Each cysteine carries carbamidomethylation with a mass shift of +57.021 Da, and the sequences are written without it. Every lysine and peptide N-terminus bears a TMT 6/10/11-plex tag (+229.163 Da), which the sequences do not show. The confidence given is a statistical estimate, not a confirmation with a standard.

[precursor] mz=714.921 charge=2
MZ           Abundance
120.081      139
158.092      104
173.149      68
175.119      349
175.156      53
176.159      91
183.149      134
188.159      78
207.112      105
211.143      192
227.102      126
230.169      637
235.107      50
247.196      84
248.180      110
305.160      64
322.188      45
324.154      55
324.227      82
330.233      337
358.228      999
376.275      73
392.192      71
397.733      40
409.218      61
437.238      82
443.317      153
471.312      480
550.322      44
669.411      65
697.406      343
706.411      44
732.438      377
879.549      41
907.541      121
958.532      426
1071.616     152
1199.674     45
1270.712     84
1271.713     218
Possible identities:
- QLPEPLISFR	firm, 99%
PTMs: only the fixed ones
Elemental formula: C64[13C]4H110N15[15N]O17
Calculated monoisotopic mass: 1427.8339 Da
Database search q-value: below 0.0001
Protein's organism: Mus musculus
Observed mass: 1427.827 Da
Order not fixed by the main ion series: P3-E4, P5-L6
Peak annotations:
* 175.119 = y1 +R
* 322.188 = y2 +F
* 409.218 = y3 +S
* 732.438 = y6 +PLI
* 958.532 = y8 +PE
* 1071.616 = y9 +L
* 358.228 = b1 +Q
* 471.312 = b2 +L
* 697.406 = b4 +PE
* 907.541 = b6 +PL
* 158.092 = y1-NH3
* 305.160 = y2-NH3
* 392.192 = y3-NH3
* 330.233 = a1
* 443.317 = a2
* 669.411 = a4
* 879.549 = a6
* 706.411 = precursor-NH3++
* 183.149 = internal-LP-CO
* 207.112 = internal-SF-CO
* 211.143 = internal-LP
* 227.102 = internal-PE
* 235.107 = internal-SF
* 324.154 = internal-PEP
* 324.227 = internal-PLI
* 437.238 = internal-LPEP
* 550.322 = internal-PEPLI
* 120.081 = imm(F)
* 230.169 = whole tag

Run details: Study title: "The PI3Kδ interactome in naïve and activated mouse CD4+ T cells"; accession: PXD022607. The sample under study is from Mus musculus. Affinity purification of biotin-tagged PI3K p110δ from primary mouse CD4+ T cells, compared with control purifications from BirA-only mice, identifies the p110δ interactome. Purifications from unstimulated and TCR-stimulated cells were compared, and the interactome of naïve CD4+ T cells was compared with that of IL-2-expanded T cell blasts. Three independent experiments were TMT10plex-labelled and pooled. enzyme=trypsin. Instrument: Q Exactive Plus, HCD.